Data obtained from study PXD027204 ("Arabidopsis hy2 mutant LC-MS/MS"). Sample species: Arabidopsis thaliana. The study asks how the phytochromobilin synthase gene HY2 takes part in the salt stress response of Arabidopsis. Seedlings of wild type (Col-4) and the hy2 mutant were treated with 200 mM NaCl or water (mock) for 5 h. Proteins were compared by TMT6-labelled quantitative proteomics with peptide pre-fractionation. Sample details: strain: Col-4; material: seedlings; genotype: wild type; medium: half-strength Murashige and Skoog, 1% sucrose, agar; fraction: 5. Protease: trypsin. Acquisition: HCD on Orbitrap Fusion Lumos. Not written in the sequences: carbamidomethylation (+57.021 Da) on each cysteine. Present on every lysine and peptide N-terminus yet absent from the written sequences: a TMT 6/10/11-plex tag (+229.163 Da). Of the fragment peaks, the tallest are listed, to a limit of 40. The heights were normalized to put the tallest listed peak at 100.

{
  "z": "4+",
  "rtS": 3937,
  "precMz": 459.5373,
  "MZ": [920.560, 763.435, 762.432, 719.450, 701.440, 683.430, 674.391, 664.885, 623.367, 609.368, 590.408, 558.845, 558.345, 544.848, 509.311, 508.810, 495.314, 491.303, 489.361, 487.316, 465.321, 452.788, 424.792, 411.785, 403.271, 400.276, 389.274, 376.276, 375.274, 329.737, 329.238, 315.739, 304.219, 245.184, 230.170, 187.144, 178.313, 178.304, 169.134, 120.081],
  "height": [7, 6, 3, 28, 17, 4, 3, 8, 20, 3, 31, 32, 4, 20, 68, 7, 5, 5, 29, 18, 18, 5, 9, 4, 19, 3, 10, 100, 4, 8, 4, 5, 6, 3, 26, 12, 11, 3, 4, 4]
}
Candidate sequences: {"KAFDPVETIK": 0.99}
Modified residues: only the fixed ones | Elemental formula: C77[13C]12H146N15[15N]3O22 | Theoretical neutral mass: 1834.1173 Da | Error: +1.5 ppm | Explained intensity: 69% | Bond coverage: 8 of 9 | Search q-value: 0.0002 | Order taken from the database: K1-A2
Fragment assignments: y1 at 376.276, y2 at 489.361, y2++ at 245.184, y3 at 590.408, y4 at 719.450, b2++ at 329.737, b3++ at 403.271, b4 at 920.560, b5++ at 509.311, b6++ at 558.845, b7++ at 623.367, y4-H2O at 701.440, b8-H2O++ at 664.885, imm. F at 120.081, tag ion at 230.170